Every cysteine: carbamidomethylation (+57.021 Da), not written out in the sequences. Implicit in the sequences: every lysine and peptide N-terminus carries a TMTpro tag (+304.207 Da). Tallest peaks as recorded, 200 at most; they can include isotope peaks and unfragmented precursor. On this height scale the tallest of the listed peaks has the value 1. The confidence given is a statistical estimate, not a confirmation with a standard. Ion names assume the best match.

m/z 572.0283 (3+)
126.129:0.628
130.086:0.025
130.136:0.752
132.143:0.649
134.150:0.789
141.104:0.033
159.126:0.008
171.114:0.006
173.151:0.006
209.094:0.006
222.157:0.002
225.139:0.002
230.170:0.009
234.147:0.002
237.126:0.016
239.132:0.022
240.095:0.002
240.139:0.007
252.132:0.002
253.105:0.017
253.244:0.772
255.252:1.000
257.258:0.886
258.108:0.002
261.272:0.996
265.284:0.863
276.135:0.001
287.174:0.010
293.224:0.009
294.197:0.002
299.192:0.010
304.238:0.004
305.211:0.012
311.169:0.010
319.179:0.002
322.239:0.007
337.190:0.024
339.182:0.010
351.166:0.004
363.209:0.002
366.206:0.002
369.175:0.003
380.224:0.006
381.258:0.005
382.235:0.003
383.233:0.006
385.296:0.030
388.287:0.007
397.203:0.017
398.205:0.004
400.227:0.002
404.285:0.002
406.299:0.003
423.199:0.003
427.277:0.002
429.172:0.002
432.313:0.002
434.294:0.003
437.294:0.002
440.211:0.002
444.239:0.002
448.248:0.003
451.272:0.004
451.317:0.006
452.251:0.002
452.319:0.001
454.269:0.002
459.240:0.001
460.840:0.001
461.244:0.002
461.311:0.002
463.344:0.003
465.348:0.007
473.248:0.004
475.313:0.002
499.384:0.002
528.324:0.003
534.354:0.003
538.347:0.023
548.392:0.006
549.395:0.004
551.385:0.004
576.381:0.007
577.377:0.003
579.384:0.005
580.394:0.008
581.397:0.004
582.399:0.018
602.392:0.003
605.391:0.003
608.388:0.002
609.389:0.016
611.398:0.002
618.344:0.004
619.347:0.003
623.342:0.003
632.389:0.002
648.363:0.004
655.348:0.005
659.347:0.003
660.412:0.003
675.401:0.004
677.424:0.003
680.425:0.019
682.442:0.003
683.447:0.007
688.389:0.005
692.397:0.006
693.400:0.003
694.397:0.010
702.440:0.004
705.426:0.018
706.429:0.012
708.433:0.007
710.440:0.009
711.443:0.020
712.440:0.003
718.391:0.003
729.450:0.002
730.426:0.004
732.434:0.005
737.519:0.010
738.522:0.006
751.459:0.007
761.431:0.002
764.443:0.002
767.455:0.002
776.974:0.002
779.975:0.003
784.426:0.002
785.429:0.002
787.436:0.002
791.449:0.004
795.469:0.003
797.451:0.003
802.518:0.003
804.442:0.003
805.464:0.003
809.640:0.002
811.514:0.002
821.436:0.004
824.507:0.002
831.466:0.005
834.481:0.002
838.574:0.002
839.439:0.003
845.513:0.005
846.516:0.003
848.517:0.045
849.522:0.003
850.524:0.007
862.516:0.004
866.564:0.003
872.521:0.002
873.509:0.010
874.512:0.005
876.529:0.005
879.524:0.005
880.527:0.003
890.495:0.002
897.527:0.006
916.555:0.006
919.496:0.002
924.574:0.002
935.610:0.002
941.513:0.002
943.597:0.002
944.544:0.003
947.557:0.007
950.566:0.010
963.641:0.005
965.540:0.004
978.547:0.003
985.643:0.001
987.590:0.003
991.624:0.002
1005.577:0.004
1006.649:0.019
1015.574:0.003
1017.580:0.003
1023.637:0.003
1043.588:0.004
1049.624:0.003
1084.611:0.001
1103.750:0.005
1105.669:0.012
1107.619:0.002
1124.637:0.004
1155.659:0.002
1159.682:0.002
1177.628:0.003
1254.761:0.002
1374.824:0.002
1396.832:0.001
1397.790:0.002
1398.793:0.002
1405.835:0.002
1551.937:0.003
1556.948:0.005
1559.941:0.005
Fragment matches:
reporter	126.13
reporter	130.14
reporter	132.14
reporter	134.15
y1-NH3	434.29
y1	451.32
y1 isotope	452.32
y2	538.35
y3	609.39
b7^2	632.39
y4	680.43
b1	737.52
b1 isotope	738.52
y5	751.46
a2	838.57
y6	848.52
y6 isotope	849.52
b2	866.56
a3	935.61
b5	1105.67
b6-NH3	1159.68
Hits: {"KEPAAASK": "90%"}
Chemical formula: C58[13C]21H135N13[15N]6O21 | Calculated monoisotopic mass: 1713.0607 Da | Bond coverage: 7 of 7 | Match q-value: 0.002 | Order taken from the database: none

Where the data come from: Organism(s): Cricetulus griseus. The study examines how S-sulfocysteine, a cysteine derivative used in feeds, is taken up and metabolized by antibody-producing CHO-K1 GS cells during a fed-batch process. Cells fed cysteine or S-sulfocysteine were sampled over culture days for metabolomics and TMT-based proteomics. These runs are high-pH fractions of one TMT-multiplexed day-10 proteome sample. The sample: run type: fraction series; strain: CHO-K1 GS; material: cells; extract: tryptic peptides, high pH reversed-phase fraction; fraction: fraction 3. Digestion: trypsin. The measurements were made on timsTOF Pro.